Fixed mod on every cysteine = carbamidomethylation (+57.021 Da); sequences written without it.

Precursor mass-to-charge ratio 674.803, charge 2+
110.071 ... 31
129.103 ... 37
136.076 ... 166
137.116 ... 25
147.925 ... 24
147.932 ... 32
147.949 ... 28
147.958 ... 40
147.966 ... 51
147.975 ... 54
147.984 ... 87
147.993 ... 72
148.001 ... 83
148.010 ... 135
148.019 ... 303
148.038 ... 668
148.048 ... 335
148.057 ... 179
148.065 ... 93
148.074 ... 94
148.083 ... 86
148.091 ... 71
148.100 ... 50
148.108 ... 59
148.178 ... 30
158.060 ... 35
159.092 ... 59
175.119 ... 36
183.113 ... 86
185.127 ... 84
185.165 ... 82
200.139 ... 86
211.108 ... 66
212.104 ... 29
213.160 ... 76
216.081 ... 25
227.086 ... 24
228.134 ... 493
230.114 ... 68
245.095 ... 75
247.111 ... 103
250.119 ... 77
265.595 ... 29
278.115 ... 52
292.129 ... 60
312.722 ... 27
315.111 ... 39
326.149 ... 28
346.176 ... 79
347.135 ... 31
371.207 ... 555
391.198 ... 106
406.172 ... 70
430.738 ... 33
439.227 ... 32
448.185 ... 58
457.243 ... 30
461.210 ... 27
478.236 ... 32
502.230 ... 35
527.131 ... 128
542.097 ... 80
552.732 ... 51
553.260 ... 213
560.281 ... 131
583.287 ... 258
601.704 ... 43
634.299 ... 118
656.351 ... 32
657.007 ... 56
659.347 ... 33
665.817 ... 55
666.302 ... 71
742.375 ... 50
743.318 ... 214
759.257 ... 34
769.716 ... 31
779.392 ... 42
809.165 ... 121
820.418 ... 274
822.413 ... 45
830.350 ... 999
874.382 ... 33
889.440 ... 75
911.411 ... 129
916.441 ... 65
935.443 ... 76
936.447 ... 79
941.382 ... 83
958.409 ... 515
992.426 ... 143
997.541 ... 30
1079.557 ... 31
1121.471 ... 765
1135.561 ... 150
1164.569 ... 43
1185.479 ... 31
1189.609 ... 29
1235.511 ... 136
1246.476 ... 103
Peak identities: 185.127 y1, 371.207 y2, 583.287 y4, 743.318 y5, 830.350 y6, 958.409 y7, 1121.471 y8, 1235.511 y9, 228.134 b2, 391.198 b3, 941.382 y7-NH3, 552.732 y8-NH3²⁺, 211.108 b2-NH3, 502.230 b4-NH3, 200.139 a2, 250.119 int(NY-CO), 278.115 int(NY), 292.129 int(YQ), 406.172 int(NYQ), 136.076 Y immonium, 159.092 W immonium
Rank 1: INYQSCPDWR[Label:13C(6)15N(4)] (prob. 0.99)
Share of listed intensity explained: 44%; Backbone bonds with an ion: 8 of 9; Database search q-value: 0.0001

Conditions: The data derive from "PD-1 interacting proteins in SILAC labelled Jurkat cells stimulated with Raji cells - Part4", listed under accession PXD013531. This one is from Homo sapiens. Conditions of this sample: strain: Jurkat T cells with heavy-labelled Raji B cells; material: PD-1-OST affinity-purified complexes from cell lysate; extract: Strep-Tactin affinity purification. The sample was digested using trypsin. Tandem mass spectra were obtained on Orbitrap Fusion Lumos. Peaks come from MaxQuant's processed lists, in which most multiply charged fragments are given as 1+.